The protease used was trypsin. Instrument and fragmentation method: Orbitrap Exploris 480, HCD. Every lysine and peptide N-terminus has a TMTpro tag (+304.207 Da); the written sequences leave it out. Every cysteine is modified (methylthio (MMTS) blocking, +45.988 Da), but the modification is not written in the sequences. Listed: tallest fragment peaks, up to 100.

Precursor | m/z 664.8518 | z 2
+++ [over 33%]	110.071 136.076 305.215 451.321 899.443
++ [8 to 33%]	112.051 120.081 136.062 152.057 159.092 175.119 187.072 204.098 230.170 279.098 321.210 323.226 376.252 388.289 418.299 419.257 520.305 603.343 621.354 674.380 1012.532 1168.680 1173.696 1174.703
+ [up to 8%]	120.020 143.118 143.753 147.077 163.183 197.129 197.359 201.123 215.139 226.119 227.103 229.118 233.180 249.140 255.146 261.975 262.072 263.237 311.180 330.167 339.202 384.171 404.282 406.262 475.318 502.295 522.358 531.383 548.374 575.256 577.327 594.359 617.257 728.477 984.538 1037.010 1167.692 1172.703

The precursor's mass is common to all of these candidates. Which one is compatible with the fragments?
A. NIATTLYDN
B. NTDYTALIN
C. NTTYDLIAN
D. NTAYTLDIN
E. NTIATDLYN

Result: C, NTTYDLIAN. The counts of b and y ions that match are 1 for A, 3 for B, 6 for C, 2 for D and 2 for E.

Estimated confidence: 0.99
Explained peaks: [(136.076, "immonium Y"), (187.072, "y_2-NH3"), (204.098, "y_2"), (305.215, "whole tag"), (419.257, "b_1"), (502.295, "b_2-H2O"), (520.305, "b_2"), (603.343, "b_3-H2O"), (621.354, "b_3"), (899.443, "b_5"), (984.538, "a_6"), (1012.532, "b_6")]